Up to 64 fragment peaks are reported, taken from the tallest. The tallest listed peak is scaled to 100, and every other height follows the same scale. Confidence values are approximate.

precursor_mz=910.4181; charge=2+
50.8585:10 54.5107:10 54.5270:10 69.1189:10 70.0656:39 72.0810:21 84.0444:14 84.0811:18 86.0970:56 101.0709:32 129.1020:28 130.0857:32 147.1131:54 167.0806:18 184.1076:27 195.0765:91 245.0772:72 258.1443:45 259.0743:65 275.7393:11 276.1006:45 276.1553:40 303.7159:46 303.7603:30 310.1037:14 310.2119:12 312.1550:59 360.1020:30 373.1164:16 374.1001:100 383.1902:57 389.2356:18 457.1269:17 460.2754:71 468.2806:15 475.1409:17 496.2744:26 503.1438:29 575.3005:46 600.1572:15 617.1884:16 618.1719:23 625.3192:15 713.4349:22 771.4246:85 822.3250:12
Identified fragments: 147.11 y1 +K, 276.16 y2 +E, 389.24 y3 +L, 460.28 y4 +A, 575.30 y5 +D, 771.42 y7 +PV, 276.10 b2 +QM[+15.9949], 129.10 y1-H2O, 130.09 y1-NH3, 258.14 y2-H2O, 259.07 b2-NH3, 373.12 b3-H2O, 374.10 b3-NH3, 503.14 b4-NH3, 617.19 b5-H2O, 618.17 b5-NH3, 101.07 a1, 245.08 int(DE), 310.21 int(VLP), 312.16 int(PVD), 360.10 int(DED), 383.19 int(PVDA), 496.27 int(PVDAL), 625.32 int(PVDALE), 70.07 immonium P, 72.08 immonium V, 84.04 immonium E-H2O, 84.08 immonium K-NH3, 86.10 immonium L/I
Likeliest peptide: QM[+15.9949]DEDDSVLPVDALEK (highly likely)
Modifications: oxidation on M2
Calculated mass: 1818.8193 Da
Precursor mass error: +1.3 ppm
Explained intensity: 76%
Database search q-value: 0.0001
Source protein: DNA-directed RNA polymerase subunit beta (rpoB, A0A3F3HHE0)
Protein positions: 1154-1169
Protein's organism: Fructobacillus tropaeoli
Measured neutral mass: 1818.822 Da
Order not fixed by the main ion series: Q1-M2, D3-L9, P10-V11

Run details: The sample under study is from Fructobacillus tropaeoli. Recorded for this sample: strain: CRL 2034; material: cell-free extract; medium: MRSf; time: 24 h growth; extract: size-exclusion chromatography selenium peak fraction, trypsin digest. Proteins were cut into peptides with trypsin. Acquisition: HCD on Q Exactive HF.